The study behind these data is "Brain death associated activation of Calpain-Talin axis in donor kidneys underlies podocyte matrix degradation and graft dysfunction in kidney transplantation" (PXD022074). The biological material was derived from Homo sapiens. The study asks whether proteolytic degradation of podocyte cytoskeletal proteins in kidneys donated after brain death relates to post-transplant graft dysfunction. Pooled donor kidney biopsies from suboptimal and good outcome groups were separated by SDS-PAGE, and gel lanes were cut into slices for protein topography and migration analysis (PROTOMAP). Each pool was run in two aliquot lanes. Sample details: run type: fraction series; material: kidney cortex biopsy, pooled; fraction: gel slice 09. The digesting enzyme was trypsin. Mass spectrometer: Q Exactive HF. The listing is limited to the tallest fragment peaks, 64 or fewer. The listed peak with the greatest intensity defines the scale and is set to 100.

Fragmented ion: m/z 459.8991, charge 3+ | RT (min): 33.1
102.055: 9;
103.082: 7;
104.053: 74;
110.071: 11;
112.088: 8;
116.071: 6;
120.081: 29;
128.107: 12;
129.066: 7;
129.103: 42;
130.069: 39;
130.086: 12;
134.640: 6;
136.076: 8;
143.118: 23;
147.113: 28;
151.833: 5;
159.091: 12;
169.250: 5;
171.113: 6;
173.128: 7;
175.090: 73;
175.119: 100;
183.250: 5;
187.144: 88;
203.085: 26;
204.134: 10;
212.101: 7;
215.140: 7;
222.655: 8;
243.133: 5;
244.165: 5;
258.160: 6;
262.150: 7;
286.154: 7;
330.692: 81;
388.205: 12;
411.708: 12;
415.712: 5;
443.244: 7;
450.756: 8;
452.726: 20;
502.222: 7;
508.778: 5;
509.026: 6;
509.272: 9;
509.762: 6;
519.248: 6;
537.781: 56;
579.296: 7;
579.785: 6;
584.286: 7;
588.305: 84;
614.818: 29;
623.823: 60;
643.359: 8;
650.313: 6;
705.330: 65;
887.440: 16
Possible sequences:
#1 MATGIEDSELRR (99%)
Modified residues: none | Elemental formula: C55H96N18O21S | Precursor error: +2.7 ppm | Backbone bonds with an ion: 9 of 11 | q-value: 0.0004 | Protein match: Cullin-4A (CUL4A, Q13619) | Location: 615-626 | Taxon: Homo sapiens | Observed mass: 1376.675 Da | Order taken from the database: S8-E9, L10-R11
Marked peaks:
175.119  y1
222.655  y3²⁺
330.692  y5²⁺
388.205  y6²⁺
452.726  y7²⁺
509.272  y8²⁺
537.781  y9²⁺
588.305  y10²⁺
623.823  y11²⁺
203.085  b2
643.359  y5-NH3
579.296  y10-H2O²⁺
579.785  y10-NH3²⁺
614.818  y11-H2O²⁺
175.090  a2
143.118  int. GI-CO
171.113  int. GI
215.140  int. IE-CO
243.133  int. IE
102.055  imm E
104.053  imm M
112.088  imm R-NH3